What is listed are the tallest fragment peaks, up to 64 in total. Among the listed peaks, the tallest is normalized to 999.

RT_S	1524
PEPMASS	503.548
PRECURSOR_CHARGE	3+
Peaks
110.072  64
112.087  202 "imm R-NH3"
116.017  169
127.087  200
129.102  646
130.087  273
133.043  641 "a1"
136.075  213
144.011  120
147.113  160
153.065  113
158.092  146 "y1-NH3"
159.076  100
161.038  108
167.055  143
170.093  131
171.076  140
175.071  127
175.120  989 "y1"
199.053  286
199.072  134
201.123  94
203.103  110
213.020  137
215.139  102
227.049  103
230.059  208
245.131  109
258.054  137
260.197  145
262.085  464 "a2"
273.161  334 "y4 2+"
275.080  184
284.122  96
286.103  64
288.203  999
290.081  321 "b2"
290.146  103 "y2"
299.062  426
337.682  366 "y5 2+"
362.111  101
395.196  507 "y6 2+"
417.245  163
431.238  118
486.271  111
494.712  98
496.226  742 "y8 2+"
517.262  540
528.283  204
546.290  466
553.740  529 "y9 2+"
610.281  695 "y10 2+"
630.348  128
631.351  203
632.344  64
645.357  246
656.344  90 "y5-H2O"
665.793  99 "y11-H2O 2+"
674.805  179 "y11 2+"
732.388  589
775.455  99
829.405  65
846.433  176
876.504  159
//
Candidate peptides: {"C[Carbamidomethyl]ELDSDDEVRDR": 0.99}
Elemental formula: C57H93N19O27S
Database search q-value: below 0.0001
From protein: Coatomer subunit gamma (DPMN_129937, A0A9D4JYQ5)
Taxon: Dreissena polymorpha
Observed mass: 1507.622 Da
Order not fixed by the main ion series: S5-D6, V9-R10

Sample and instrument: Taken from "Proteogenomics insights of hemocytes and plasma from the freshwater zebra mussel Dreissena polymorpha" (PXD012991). Origin (species): Dreissena polymorpha. Protein cleavage by trypsin. Data acquired on Q Exactive.